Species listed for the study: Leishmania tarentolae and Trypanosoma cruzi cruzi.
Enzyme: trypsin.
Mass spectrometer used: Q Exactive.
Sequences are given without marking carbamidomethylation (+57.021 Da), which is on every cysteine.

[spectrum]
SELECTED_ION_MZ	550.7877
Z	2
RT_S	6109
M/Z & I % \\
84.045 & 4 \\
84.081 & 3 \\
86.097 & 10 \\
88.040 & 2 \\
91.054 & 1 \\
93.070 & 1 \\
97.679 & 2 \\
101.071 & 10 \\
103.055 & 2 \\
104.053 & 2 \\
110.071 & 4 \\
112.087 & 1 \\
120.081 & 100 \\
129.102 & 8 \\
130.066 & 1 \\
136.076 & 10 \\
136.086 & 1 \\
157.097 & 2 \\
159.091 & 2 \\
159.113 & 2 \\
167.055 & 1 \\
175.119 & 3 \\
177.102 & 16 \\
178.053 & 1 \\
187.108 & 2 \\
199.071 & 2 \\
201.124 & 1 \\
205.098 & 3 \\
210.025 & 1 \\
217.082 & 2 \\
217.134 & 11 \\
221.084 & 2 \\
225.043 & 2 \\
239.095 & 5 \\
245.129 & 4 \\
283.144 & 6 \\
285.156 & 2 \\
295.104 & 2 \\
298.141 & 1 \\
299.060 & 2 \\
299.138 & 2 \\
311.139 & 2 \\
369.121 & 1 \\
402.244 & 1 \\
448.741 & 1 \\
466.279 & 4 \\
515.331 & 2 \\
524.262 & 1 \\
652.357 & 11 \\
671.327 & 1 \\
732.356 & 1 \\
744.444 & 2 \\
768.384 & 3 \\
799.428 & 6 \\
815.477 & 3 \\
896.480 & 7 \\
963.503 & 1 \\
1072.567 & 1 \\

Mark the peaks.
466.279 is y3 +YRK, 652.357 is y4 +W, 799.428 is y5 +F, 896.480 is y6 +P, 448.741 is y6++, 205.098 is b2 +GF, 129.102 is y1-H2O, 177.102 is a2, 217.134 is int FP-CO, 245.129 is int FP, 84.081 is imm(K-NH3), 112.087 is imm(R-NH3), 120.081 is imm(F), 136.076 is imm(Y), 159.091 is imm(W)

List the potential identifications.
1. GFPFWYRK | probable

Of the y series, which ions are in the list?
y3, y4, y5 and y6.

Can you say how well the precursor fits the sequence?
The expected m/z is 550.7874, making the error +0.5 ppm.